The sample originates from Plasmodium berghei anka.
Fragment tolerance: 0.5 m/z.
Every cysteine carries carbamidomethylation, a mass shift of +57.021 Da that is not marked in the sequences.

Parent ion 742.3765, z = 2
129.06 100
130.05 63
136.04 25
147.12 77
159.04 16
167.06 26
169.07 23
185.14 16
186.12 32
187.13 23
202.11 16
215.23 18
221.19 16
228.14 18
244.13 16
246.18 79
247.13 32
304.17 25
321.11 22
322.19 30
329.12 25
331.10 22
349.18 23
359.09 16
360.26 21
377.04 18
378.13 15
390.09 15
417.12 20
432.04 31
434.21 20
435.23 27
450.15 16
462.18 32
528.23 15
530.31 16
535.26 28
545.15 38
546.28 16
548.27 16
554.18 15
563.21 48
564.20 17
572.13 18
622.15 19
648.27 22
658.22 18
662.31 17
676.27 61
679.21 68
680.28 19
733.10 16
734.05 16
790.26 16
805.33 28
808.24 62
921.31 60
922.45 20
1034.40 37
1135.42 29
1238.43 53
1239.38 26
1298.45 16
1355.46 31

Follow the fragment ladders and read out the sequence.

The neutral mass is 1482.738 Da for the 2+ precursor at m/z 742.3765.

The y ladder begins at 19.018 (water plus a proton) and is read from the C-terminus:
y1 147.12: +128.10 = K/Q
y2 246.18: +99.06 = V
y4 462.18: +216.00 = perhaps D + T, or E + S (order unknown)
y5 622.15: +159.97 = C(+57.02)
y6 679.21: +57.06 = G
y7 808.24: +129.03 = E
y8 921.31: +113.07 = L/I
y9 1034.40: +113.09 = L/I
y10 1135.42: +101.02 = T
y11 1298.45: +163.03 = Y
y12 1355.46: +57.01 = G
From the end of the y ladder to the whole peptide (MH+): 128.29 = K/Q

The b-ion series, read from the N-terminus, with a start of 1.007 (one proton):
b2 186.12: +185.11 = perhaps A + N, or G + K/Q (order unknown)
b3 349.18: +163.06 = Y
b4 450.15: +100.97 = T
b5 563.21: +113.06 = L/I
b6 676.27: +113.06 = L/I
b7 805.33: +129.06 = E
b 1238.43: +433.10 = residues not identified by this step
Interval from the last b ion to the full peptide (MH+ less H2O): 227.31 = perhaps A + R, or K/Q + V, or L/I + N (order unknown)

Reading, N- to C-terminus: (K/Q)GYTLLEGC<gap 216.00>V(K/Q) (unresolved stretches are given as masses). Each L may be isoleucine.

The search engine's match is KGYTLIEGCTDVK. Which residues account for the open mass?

TD accounts for the 216.00 gap (calc. 216.075).
Calculated mass 1482.739 Da; observed 1482.738 Da.

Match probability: 0.99
Peaks accounted for: y1-H2O = 129.06, y2 = 246.18, y1 = 147.12, y6 = 679.21, y7 = 808.24, b6 = 676.27, y8 = 921.31, b11 = 1238.43, b5 = 563.21, b5-H2O = 545.15, y9 = 1034.40, b2 = 186.12, y4 = 462.18, y12 = 1355.46, b4-H2O or b8 2+ = 432.04, y10 = 1135.42, a5 = 535.26, b7 = 805.33, b11 M+1 = 1239.38, Y immonium = 136.04, b2-NH3 = 169.07, b3 = 349.18, b3-H2O = 331.10, a3 = 321.11, a6 = 648.27, y8 M+1 = 922.45, y6 M+1 = 680.28, y5 = 622.15, y2-H2O = 228.14, b6-H2O = 658.22, b5 M+1 = 564.20, y11 = 1298.45, precursor-H2O 2+ = 733.10, y7-H2O = 790.26, b4 = 450.15